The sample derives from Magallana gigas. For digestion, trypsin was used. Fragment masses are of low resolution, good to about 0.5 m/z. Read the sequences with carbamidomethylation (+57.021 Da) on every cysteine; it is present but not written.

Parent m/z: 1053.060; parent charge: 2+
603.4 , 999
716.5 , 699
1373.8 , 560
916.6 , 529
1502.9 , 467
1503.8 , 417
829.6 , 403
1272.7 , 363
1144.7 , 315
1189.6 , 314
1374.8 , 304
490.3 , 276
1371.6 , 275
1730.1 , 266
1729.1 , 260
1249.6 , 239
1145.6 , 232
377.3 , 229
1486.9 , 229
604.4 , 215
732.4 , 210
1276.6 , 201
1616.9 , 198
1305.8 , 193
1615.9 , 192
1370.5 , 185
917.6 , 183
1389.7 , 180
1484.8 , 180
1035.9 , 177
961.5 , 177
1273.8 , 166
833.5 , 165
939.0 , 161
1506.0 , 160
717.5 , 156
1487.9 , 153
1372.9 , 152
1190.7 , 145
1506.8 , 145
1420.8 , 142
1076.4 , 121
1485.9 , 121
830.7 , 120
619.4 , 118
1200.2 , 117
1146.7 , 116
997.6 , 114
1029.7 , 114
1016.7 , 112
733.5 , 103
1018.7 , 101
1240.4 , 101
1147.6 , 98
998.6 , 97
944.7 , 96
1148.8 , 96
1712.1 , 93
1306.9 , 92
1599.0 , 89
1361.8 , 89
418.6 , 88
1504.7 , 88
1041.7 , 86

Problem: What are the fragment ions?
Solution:
ion	m/z
y3	377.3
y4	490.3
y5	603.4
y5 isotope	604.4
b5	619.4
y6	716.5
y6 isotope	717.5
b6	732.4
b6 isotope	733.5
y7	829.6
y7 isotope	830.7
b7	833.5
y8	916.6
y8 isotope	917.6
y16²⁺	939.0
b8	961.5
y9	1029.7
b9	1076.4
y10	1144.7
y10 isotope	1145.6
b10	1189.6
b10 isotope	1190.7
y11	1272.7
y11 isotope	1273.8
b11	1276.6
b12-H2O	1371.6
y12	1373.8
y12 isotope	1374.8
b12	1389.7
b13-H2O	1484.8
y13	1486.9
y13 isotope	1487.9
b13	1502.9
b13 isotope	1503.8
b14-NH3	1599.0
b14	1615.9
b14 isotope	1616.9
b15	1729.1
b15 isotope	1730.1

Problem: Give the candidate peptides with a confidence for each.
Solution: DLQDFLTQDLSLILLDSR (confidence 99%)

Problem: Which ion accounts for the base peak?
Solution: The peak at m/z 603.4 belongs to y5, i.e. the last 5 residues (LLDSR), charge 1+.

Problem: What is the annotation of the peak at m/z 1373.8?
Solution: m/z 1373.8 represents y12, namely the last 12 residues (TQDLSLILLDSR), charge 1+.

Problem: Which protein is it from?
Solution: Uncharacterized protein (CGI_10012933, K1S6T2), residues 143 to 160.